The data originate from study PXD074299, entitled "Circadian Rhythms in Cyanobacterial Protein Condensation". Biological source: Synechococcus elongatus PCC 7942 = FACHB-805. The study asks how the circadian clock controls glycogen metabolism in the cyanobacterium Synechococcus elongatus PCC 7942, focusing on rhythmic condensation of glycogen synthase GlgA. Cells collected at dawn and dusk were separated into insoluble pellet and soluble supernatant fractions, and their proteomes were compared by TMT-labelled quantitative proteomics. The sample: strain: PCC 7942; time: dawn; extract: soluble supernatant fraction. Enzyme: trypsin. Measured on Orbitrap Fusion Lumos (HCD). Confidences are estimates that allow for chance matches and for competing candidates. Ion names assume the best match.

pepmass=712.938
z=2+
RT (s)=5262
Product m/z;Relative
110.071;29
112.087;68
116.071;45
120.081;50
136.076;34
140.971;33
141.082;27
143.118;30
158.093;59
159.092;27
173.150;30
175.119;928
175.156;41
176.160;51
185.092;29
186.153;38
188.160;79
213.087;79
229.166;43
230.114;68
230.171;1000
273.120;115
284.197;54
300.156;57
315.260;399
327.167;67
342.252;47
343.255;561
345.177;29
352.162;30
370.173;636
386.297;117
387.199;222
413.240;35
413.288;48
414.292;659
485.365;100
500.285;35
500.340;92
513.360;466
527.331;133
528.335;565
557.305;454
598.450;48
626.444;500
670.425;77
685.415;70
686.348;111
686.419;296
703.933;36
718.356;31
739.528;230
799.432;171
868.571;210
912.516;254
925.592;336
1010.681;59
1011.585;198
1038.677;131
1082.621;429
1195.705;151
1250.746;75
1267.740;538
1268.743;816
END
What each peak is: 175.119 y1 +R, 387.199 y3 +PD, 500.285 y4 +L, 557.305 y5 +G, 686.348 y6 +E, 799.432 y7 +I, 912.516 y8 +L, 1011.585 y9 +V, 1082.621 y10 +A, 343.255 b1 +[TMT6plex]-L, 414.292 b2 +A, 513.360 b3 +V, 626.444 b4 +L, 739.528 b5 +I, 868.571 b6 +E, 925.592 b7 +G, 1038.677 b8 +L, 1250.746 b10 +PD, 158.093 y1-NH3, 273.120 y2-NH3, 370.173 y3-NH3, 315.260 a1, 386.297 a2, 485.365 a3, 598.450 a4, 1010.681 a8, 703.933 p-H2O++, 185.092 PD-CO internal, 213.087 PD internal, 284.197 AVL internal, 300.156 IEG internal, 413.240 LIEG internal, 112.087 immonium R-NH3, 230.171 whole tag
Candidate peptides:
1. [TMT6plex]-LAVLIEGLPDR 99%
Modifications: a TMT 6/10/11-plex tag on the N-terminus
Calculated mass: 1423.8602 Da
Intensity explained: 71%
Bonds covered: 9 of 10
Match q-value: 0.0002
Precursor neutral mass: 1423.861 Da
Order taken from the database: P9-D10